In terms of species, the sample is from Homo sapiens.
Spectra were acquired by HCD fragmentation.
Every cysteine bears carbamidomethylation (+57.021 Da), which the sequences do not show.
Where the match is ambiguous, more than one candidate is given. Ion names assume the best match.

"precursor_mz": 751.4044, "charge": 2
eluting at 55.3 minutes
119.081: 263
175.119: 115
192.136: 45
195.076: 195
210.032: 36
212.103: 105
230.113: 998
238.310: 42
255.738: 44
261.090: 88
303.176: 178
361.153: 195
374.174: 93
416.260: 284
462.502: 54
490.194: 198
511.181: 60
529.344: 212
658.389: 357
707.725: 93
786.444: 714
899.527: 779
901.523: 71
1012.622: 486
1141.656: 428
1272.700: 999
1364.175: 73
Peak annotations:
mz,ion
1272.700,y10+
230.113,b2+
899.527,y7+
786.444,y6+
1012.622,y8+
1141.656,y9+
658.389,y5+
416.260,y3+
529.344,y4+
490.194,b4+
361.153,b3+
303.176,y2+
175.119,y1+
212.103,b2-H2O+
374.174,int. MEL
261.090,int. ME
Potential peptides:
1. TQMELLQELLQR: very high, 99%
Modifications: none | Monoisotopic mass: 1500.7970 Da | Share of listed intensity explained: 86% | Source protein: Uncharacterized protein C8orf74 (C8orf74, Q6P047) | Residues: 228-239 | Observed mass: 1500.794 Da